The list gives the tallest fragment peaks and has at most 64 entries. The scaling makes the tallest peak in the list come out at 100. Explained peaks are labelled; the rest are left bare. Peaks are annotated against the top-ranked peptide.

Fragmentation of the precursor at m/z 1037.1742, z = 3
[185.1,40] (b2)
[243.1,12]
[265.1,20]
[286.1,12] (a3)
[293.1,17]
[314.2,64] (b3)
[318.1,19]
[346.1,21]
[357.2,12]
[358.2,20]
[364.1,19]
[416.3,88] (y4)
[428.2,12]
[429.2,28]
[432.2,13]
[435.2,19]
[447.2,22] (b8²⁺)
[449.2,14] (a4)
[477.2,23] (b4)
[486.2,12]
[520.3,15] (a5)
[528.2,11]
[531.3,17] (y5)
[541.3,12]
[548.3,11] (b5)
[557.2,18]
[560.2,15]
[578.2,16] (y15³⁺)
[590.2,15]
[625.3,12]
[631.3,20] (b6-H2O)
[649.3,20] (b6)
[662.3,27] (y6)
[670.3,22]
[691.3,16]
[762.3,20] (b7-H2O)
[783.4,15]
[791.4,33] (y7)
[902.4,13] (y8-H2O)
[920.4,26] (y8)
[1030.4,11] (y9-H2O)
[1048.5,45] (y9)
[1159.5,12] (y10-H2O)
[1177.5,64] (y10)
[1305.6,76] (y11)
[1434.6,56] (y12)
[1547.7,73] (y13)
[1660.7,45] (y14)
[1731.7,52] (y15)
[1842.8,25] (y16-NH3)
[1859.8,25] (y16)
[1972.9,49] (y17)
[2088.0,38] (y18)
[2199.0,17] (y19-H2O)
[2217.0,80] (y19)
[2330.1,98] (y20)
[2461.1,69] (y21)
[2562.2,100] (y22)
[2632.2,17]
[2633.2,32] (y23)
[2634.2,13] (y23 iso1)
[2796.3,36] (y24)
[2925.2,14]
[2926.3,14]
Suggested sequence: AIEYATMIEDLQALLEKEQEEMDAVAR
Certainty: confident
Modifications: none; Calculated mass: 3108.4995 Da; Error: +0.4 ppm; Intensity explained: 79%; Cleavages seen: 22 of 26; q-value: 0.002; Organism: Sparus aurata; Precursor neutral mass: 3108.501 Da

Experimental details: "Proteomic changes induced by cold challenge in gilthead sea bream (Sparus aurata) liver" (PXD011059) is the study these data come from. Species of origin: Sparus aurata. Liver lysed in urea/thiourea/CHAPS buffer with TissueLyser; filter-aided sample preparation (reduction, alkylation, trypsin); nanoLC (NanoAcquity) coupled to Q-TOF Ultima MS/MS; Sequest-HT in Proteome Discoverer; label-free quantification. Recorded for this sample: material: liver (pool of three fish); time: t0 (start, 18 °C); medium: experimental feed formulation; setting: recirculating aquaculture system tanks; extract: urea/thiourea/CHAPS protein extract, filter-aided tryptic digest. The protein sample was treated with trypsin for digestion. Instrument = Q-Tof Ultima. MS2 resolution: low (0.5 m/z tolerance).